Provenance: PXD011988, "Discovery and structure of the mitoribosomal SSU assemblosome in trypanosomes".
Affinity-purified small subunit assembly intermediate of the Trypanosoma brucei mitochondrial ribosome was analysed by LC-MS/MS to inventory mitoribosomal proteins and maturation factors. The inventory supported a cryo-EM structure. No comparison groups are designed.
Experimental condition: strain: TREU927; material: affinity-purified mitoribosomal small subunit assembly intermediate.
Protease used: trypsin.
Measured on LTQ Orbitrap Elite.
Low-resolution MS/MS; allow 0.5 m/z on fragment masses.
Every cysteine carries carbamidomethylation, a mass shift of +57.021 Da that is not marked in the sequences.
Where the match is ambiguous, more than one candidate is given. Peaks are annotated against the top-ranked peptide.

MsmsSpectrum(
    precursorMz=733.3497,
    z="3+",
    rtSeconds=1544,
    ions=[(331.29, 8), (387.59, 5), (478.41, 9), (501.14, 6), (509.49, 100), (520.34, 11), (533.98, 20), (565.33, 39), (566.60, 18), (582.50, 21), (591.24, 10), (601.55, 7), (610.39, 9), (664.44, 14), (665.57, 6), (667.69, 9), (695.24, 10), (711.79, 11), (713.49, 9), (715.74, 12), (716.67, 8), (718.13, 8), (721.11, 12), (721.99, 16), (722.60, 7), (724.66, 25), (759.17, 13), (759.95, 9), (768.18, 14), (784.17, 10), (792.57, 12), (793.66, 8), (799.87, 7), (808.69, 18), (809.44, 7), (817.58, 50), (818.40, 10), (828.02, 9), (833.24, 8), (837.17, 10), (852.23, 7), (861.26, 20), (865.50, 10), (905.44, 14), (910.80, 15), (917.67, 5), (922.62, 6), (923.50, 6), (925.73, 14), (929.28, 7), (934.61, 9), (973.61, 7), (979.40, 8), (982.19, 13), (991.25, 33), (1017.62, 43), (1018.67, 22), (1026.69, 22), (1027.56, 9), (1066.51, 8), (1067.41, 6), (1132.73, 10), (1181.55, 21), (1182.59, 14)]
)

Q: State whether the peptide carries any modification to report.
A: Modifications to report: none.

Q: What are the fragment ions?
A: y3 +LAK 331.29, y4 +F 478.41, y5 +S 565.33, y6 +V 664.44, y7 +Q 792.57, y9 +PQ 1017.62, y9++ 509.49, y10 +D 1132.73, y11++ +S 610.39, y12++ +N 667.69, b4 520.34, b7 +SEE 865.50, b8 +N 979.40, b9 +S 1066.51, b9++ 533.98, b10 +D 1181.55, b10++ 591.24, b13++ +PQQ 768.18, b14++ +V 817.58, b15++ +S 861.26, b16++ +F 934.61, b17++ +L 991.25, b18++ +A 1026.69, y11-H2O++ 601.55, b10-H2O++ 582.50, b17-H2O++ 982.19, y6 isotope 665.57, y7 isotope 793.66, y9 isotope 1018.67, b9 isotope 1067.41, b10 isotope 1182.59

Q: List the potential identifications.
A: RYEASEENSDPQQVSFLAK
Estimated confidence: near certain

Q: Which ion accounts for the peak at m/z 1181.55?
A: The peak at m/z 1181.55 is b10: the first 10 residues (RYEASEENSD), charge 1+.